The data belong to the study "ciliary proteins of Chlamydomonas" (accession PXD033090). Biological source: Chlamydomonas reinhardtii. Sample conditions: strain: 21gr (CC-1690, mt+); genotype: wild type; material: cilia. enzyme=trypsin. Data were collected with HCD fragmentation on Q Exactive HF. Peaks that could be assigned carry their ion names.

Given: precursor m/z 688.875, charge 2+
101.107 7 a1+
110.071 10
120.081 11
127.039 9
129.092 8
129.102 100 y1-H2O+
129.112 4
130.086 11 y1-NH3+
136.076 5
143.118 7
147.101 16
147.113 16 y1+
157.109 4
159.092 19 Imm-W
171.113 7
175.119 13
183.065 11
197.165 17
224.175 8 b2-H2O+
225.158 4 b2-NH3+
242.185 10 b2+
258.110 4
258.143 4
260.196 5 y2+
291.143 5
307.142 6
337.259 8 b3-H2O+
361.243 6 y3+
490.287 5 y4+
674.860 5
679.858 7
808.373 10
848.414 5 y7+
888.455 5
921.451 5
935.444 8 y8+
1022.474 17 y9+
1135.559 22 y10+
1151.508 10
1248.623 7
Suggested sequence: KLLSSGWDETIK, probability 99%
Modifications: none
Molecular formula: C62H101N15O20
Theoretical neutral mass: 1375.7347 Da
Explained intensity: 57%
Backbone bonds with an ion: 8 of 11
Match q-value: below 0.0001
Measured neutral mass: 1375.735 Da